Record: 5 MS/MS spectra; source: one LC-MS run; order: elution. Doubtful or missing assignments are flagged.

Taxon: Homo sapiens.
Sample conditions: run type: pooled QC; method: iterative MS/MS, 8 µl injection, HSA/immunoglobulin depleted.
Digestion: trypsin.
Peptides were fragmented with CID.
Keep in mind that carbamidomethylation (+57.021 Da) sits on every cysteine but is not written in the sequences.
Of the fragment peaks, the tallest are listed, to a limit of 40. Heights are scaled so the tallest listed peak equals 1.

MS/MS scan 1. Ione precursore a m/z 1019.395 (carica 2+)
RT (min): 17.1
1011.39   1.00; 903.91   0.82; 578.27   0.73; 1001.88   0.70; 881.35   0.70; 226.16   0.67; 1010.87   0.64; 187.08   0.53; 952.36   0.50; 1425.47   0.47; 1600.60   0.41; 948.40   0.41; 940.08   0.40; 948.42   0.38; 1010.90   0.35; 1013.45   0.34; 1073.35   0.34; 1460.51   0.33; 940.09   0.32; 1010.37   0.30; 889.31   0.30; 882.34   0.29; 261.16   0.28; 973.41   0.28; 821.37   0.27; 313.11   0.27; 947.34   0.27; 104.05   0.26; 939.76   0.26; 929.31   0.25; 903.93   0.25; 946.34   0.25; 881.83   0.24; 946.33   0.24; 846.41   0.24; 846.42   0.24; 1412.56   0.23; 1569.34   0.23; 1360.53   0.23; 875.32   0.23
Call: FEGNCAEQDGSGWWMNK with a sodium ion in place of a proton (+21.982 Da) (unlocalised) (toss-up)
Labelled peaks: y2+ +NK = 261.16, y4+ +WM = 578.27, y6+ +GW = 821.37, y15++ = 881.35, b9+ = 1073.35, b13+ = 1460.51, y8-NH3+ = 948.40, y12-H2O+ = 1412.56, parent-NH3++ = 1010.87, Imm-M = 104.05

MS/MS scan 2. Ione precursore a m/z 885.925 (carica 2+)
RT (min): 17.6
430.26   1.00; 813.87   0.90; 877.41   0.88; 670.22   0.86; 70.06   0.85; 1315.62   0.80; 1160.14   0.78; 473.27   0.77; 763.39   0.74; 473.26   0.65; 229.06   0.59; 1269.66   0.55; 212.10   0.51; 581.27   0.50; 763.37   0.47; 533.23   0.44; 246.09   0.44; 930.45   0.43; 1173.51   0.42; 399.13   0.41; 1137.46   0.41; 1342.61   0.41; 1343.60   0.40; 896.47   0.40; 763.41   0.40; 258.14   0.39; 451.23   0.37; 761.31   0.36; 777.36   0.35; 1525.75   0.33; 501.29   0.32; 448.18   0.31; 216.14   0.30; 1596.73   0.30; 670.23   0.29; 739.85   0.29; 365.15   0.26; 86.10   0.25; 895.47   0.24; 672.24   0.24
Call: no confident match

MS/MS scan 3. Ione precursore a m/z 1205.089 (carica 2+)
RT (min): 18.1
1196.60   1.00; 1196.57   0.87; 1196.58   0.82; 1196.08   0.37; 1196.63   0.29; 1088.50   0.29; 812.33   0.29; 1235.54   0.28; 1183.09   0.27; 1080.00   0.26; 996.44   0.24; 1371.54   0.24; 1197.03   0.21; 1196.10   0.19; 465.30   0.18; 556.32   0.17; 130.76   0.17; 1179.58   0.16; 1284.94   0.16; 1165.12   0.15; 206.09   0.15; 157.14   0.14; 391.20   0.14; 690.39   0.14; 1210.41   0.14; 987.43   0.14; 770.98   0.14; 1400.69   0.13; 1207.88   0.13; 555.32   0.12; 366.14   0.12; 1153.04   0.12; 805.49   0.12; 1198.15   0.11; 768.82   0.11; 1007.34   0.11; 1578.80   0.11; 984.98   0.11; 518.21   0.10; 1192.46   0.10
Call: QQNAQGGFSSTQDTVVALHALSK plus a sodium ion in place of a proton (+21.982 Da), site not determined (toss-up)
Labelled peaks: y5+ = 555.32, y15+ = 1578.80, b13+ = 1371.54, b19++ = 996.44, b21++ +AL = 1088.50, b10-H2O+ = 987.43, b21-NH3++ = 1080.00, parent-H2O++ = 1196.08, parent-NH3++ = 1196.58

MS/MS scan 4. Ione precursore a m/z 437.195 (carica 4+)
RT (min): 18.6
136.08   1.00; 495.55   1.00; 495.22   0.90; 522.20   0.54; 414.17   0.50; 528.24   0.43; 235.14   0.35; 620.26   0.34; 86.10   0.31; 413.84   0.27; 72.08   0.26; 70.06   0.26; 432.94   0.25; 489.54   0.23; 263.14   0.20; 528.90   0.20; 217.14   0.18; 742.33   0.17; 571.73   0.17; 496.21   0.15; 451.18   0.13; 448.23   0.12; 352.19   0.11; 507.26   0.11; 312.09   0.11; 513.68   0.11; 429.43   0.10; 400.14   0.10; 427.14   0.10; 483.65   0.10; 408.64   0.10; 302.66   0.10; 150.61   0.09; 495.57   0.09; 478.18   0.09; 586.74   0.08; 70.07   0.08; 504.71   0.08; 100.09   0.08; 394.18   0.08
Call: YVMLPVADQDQCIR and a calcium ion in place of two protons (+37.947 Da), position not fixed by the fragments (toss-up)
Labelled peaks: y3+ +CIR = 448.23, y8++ = 522.20, y9++ +V = 571.73, y10++ +P = 620.26, y12++ +ML = 742.33, b2+ +YV = 263.14, b3+ +M = 394.18, b4+ +L = 507.26, y8-NH3++ = 513.68, a2+ = 235.14, parent-NH3++++ = 432.94, Imm-P = 70.06, Imm-V = 72.08, Imm-L/I = 86.10, Imm-Y = 136.08

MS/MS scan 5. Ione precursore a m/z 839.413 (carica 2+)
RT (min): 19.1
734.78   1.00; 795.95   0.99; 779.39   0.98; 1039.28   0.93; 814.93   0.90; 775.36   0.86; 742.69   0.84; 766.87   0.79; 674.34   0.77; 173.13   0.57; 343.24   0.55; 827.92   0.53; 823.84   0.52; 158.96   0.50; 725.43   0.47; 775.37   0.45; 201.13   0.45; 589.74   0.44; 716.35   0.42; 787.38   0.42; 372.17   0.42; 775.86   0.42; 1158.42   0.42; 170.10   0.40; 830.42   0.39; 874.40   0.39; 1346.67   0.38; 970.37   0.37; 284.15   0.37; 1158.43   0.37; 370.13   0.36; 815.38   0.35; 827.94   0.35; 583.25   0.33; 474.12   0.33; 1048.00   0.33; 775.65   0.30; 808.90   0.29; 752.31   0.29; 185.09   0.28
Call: unidentified